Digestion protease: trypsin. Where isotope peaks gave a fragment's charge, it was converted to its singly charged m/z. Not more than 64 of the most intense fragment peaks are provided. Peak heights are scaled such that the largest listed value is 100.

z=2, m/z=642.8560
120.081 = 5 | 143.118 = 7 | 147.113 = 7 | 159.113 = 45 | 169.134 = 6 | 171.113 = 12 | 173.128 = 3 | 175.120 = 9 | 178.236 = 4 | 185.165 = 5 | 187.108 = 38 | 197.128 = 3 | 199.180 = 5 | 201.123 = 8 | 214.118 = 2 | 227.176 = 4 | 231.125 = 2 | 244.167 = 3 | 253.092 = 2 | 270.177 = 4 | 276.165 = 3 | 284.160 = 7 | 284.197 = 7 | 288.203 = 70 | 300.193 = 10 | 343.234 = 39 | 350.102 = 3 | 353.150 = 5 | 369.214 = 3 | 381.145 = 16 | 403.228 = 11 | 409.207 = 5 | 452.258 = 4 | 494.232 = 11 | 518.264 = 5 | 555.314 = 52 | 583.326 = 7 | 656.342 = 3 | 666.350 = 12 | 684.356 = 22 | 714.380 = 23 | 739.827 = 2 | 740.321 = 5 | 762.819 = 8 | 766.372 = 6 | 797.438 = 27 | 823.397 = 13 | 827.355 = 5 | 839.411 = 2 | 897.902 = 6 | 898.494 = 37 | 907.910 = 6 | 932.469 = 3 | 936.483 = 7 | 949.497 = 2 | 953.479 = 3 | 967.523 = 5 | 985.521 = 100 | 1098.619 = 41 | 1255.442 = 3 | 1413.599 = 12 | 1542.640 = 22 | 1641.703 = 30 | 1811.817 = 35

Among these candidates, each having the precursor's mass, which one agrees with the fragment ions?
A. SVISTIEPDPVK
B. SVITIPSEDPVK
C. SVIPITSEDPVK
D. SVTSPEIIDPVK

Candidate A, SVISTIEPDPVK. b and y ions with a match: 9 for A, 6 for B, 6 for C and 5 for D.

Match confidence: 99%
Fragment annotation: y9 (985.52) | y5 (555.31) | a2 (159.11) | y3 (343.23) | b2 (187.11) | y8 (898.49) | y7 (797.44) | y6 (684.36) | y6-H2O (666.35) | b3 (300.19) | internal IS (201.12) | y1 (147.11) | internal PV-CO (169.13) | internal PDPV (409.21) | internal PV (197.13) | b4-H2O (369.21) | internal IS-CO (173.13)